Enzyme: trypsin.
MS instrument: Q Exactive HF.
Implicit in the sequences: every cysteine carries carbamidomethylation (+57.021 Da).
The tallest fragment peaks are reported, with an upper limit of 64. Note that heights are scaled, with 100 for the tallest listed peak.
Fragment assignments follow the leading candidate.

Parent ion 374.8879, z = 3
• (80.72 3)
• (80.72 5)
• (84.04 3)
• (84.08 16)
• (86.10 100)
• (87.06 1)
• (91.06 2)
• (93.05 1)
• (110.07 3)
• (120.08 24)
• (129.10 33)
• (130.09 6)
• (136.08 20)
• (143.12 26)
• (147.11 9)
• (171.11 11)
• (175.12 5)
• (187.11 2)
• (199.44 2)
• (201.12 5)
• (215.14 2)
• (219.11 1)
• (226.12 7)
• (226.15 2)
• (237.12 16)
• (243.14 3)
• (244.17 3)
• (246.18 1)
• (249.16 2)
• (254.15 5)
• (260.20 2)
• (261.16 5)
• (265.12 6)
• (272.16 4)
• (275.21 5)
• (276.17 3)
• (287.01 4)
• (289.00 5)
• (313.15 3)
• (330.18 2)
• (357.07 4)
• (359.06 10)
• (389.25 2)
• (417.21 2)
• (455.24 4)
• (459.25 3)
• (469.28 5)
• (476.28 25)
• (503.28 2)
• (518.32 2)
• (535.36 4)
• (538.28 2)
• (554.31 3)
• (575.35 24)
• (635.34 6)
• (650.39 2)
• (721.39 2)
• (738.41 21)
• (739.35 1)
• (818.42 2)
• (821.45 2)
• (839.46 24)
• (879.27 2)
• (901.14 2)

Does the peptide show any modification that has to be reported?
No.

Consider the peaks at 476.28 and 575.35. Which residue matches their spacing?
A gap of 99.07 fits valine (V), residue mass 99.07.

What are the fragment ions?
147.11 = y1, 275.21 = y2, 389.25 = y3, 476.28 = y4, 575.35 = y5, 738.41 = y6, 839.46 = y7, 171.11 = b2, 129.10 = y1-H2O, 130.09 = y1-NH3, 459.25 = y4-NH3, 721.39 = y6-NH3, 821.45 = y7-H2O, 143.12 = a2, 187.11 = int VS, 215.14 = int LT, 237.12 = int TY-CO, 243.14 = int NK, 254.15 = int GLT-H2O, 265.12 = int TY, 272.16 = int GLT, 330.18 = int SNK, 84.08 = immonium K-NH3, 86.10 = immonium L/I, 87.06 = immonium N, 136.08 = immonium Y

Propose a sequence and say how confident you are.
IGLTYVSNKK
How sure: 0.99

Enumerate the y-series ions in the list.
y1, y2, y3, y4, y5, y6 and y7.